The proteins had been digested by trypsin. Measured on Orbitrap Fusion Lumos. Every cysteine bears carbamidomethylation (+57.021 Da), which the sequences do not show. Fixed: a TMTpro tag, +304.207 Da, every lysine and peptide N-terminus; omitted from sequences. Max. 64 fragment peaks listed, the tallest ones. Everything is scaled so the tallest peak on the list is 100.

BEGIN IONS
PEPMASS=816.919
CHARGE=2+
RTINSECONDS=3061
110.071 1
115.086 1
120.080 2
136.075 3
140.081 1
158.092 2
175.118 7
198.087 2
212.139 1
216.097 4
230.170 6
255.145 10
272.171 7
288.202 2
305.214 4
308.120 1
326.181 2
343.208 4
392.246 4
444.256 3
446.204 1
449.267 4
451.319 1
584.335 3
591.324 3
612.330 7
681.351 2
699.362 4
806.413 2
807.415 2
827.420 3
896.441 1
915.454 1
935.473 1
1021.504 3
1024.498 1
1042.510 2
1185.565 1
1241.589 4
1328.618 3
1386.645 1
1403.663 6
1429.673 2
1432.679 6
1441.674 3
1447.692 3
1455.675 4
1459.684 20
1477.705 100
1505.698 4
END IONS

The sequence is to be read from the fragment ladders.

The precursor, m/z 816.919 with charge state 2+, has neutral mass 1631.823 Da.

The y ions, taken from the C-terminus, build up from water plus a proton (19.018):
y1 175.118: +156.100 = R
y2 272.171: +97.053 = P
y3 343.208: +71.037 = A
y4 444.256: +101.048 = T
y5 591.324: +147.068 = F
y7 806.413: +215.089 = a gap consistent with N + T, or Q + S
y9 1021.504: +215.091 = a gap consistent with N + T, or Q + S
y11 1241.589: +220.085 = a gap consistent with G + Y
Final y -> MH+: 391.24 = S with the terminal +304.21

Start at 1.007 (a proton) and follow the b series from the N-terminus:
b1 392.246: +391.239 = S with the terminal +304.21
b2 449.267: +57.021 = G
b3 612.330: +163.063 = Y
b4 699.362: +87.032 = S
b5 827.420: +128.058 = Q
b7 1042.510: +215.090 = a gap consistent with N + T, or Q + S

Combined: SGYSQ[gap 215.090]FTAPR. These steps give only the mass of each gap.

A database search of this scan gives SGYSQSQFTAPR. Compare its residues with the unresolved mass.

215.090: SQ, 215.091 by calculation
Total: 1631.823 Da calculated, 1631.823 Da from the precursor.

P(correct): 99%
Peak annotations:
* 175.12 = y1
* 272.17 = y2
* 343.21 = y3
* 444.26 = y4
* 591.32 = y5
* 806.41 = y7
* 1021.50 = y9
* 1241.59 = y11
* 392.25 = b1
* 449.27 = b2
* 612.33 = b3
* 699.36 = b4
* 827.42 = b5
* 1042.51 = b7
* 158.09 = y1-NH3
* 255.15 = y2-NH3
* 326.18 = y3-NH3
* 681.35 = b4-H2O
* 896.44 = b6-H2O
* 1024.50 = b7-H2O
* 584.34 = a3
* 120.08 = Imm-F
* 136.08 = Imm-Y
* 305.21 = intact tag